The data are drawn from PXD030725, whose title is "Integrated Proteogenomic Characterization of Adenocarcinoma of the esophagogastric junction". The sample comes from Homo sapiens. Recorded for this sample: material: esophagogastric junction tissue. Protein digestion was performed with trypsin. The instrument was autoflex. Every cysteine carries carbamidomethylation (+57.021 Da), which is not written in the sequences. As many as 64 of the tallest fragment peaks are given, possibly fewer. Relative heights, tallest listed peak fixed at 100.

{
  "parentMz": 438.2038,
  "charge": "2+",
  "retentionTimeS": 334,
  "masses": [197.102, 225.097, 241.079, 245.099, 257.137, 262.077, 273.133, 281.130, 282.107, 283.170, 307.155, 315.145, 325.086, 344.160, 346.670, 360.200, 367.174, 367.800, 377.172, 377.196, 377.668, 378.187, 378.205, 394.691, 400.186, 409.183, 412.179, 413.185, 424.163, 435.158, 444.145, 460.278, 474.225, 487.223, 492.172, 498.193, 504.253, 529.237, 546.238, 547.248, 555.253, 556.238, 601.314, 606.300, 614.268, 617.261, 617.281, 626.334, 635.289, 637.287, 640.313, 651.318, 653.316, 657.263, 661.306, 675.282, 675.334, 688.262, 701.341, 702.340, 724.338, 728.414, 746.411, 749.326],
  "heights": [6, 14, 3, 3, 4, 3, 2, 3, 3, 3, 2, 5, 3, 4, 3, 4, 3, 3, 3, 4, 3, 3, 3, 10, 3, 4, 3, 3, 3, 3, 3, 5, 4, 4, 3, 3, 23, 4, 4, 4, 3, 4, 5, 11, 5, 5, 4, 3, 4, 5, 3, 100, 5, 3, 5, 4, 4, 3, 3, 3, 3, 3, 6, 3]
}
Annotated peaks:
504.253: y4
651.318: y5 +F
394.691: y6 2+ +H
225.097: b2 +SH
614.268: b5 +FQN
487.223: y4-NH3
197.102: a2
Possible identities:
1. SHFQNSR 0.90
Modified residues: none | Error: -13.1 ppm | Share of listed intensity explained: 44% | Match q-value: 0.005 | Protein match: Pre-B-cell leukemia transcription factor-interacting protein 1 (PBXIP1, Q96AQ6) | Position in protein: 464-470 | Residues the ladder does not order: Q4-N5, S6-R7